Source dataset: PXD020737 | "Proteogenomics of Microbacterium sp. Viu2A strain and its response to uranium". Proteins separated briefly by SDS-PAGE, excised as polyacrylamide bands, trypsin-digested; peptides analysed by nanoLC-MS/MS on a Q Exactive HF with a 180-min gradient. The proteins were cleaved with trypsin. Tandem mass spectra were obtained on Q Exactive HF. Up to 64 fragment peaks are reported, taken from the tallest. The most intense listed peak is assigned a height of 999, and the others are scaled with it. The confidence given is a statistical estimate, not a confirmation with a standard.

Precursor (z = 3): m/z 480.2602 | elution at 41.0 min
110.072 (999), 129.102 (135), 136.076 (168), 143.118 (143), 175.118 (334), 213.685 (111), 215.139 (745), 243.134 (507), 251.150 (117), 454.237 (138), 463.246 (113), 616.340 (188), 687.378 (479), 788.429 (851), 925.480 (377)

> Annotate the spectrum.
175.118	y1 +R
616.340	y5
687.378	y6 +A
788.429	y7 +T
925.480	y8 +H
463.246	y8^2+
243.134	b2 +LE
454.237	y8-H2O^2+
215.139	a2
251.150	int(IH)
110.072	imm H

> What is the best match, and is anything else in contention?
LEGTIHTAAEQIR, 0.99

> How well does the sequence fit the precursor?
The mass error is +0.8 ppm, as the calculated m/z is 480.2598.